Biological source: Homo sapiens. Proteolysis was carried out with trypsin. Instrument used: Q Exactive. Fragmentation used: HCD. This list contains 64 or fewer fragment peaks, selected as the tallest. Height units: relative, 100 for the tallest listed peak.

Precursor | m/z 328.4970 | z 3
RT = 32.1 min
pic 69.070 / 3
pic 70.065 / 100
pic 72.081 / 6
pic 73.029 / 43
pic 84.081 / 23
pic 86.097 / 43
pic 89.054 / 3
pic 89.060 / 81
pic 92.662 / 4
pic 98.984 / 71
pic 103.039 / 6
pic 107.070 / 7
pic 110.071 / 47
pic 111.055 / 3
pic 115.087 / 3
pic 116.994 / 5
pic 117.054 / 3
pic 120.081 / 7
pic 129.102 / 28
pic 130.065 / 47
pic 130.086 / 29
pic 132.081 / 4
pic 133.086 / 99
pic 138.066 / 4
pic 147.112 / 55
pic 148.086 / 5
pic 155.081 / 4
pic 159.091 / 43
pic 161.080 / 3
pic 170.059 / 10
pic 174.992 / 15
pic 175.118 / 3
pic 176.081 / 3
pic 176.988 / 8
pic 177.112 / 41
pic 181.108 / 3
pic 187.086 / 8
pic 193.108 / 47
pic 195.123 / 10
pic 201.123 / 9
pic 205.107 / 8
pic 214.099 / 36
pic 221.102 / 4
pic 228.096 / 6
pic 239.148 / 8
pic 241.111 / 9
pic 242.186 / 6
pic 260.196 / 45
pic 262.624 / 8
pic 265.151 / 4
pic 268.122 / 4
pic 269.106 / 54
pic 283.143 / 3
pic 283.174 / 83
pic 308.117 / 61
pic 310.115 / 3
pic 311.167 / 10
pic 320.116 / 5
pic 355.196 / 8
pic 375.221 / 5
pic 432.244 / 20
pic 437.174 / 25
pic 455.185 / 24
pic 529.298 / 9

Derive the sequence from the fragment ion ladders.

The precursor ion (m/z 328.4970, charge 3+) has a neutral mass of 982.469 Da.

Take water plus a proton (19.018) as the start and read the y series from the C-terminus:
y1 147.112: +128.094 = K
y2 260.196: +113.084 = L/I
y3 375.221: +115.025 = D
y4 432.244: +57.023 = G
y5 529.298: +97.054 = P
Last y ion to MH+: 454.18 = an open gap

Starting from a proton (1.007), the b series reads from the N-terminus:
b2 269.106: +268.099 = tentatively H + M, order unknown
b3 455.185: +186.079 = W

What the steps support is [268.099]WPGDLK; they leave the rest open. Any L could be I.

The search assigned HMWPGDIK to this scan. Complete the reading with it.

268.099 = HM (calculated 268.099)
Peptide mass: 982.469 Da (calculated).

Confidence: firm
Peaks accounted for: 70.065 immonium P; 84.081 immonium K-NH3; 86.097 immonium L/I; 110.071 immonium H; 129.102 y1-H2O; 130.086 y1-NH3; 147.112 y1; 159.091 immonium W; 228.096 b3^2; 241.111 a2; 242.186 y2-H2O; 260.196 y2; 265.151 y5^2; 269.106 b2; 375.221 y3; 432.244 y4; 437.174 b3-H2O; 455.185 b3; 529.298 y5